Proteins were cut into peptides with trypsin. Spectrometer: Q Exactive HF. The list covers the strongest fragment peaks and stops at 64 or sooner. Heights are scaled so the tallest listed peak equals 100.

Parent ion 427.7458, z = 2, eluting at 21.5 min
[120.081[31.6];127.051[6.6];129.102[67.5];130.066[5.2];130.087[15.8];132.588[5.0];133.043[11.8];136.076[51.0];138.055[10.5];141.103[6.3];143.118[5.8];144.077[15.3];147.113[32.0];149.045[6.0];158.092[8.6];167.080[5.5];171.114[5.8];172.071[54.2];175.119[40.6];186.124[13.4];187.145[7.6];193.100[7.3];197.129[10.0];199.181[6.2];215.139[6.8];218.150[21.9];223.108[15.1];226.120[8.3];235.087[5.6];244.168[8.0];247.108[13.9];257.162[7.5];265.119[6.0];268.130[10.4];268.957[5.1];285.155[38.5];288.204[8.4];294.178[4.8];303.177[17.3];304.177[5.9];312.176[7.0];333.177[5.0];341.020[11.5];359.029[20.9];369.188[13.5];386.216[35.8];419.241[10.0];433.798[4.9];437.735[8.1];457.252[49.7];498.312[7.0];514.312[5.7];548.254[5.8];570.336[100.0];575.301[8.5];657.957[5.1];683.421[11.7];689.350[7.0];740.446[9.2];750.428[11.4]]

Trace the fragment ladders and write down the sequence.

Precursor record: m/z 427.7458 | charge 2+ | neutral mass 853.477 Da.

y ladder as read from the C-terminus, with water plus a proton (19.018) as the base:
y1 175.119: +156.101 = R
y3 386.216: +211.097 = perhaps N + P (order unknown)
y4 457.252: +71.036 = A
y5 570.336: +113.084 = L/I
y6 683.421: +113.085 = L/I
y7 740.446: +57.025 = G
MH+ exceeds the last y ion by 114.04, corresponding to N

b fragments, read from the N-terminus, starting with one proton (1.007):
b2 172.071: +171.064 = perhaps G + N (order unknown)
b3 285.155: +113.084 = L/I

Result: NGLLA<211.097>R, incomplete where a mass is shown. L is written for L/I.

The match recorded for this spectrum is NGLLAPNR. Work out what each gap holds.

PN accounts for the 211.097 gap (calc. 211.096).
The whole peptide comes to 853.477 Da, against 853.477 measured.

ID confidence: almost certain
Assigned peaks: 175.119 = y1, 386.216 = y3, 457.252 = y4, 570.336 = y5, 683.421 = y6, 740.446 = y7, 172.071 = b2, 285.155 = b3, 158.092 = y1-NH3, 369.188 = y3-NH3, 268.130 = b3-NH3, 144.077 = a2, 257.162 = a3, 143.118 = int(GL-CO), 171.114 = int(GL)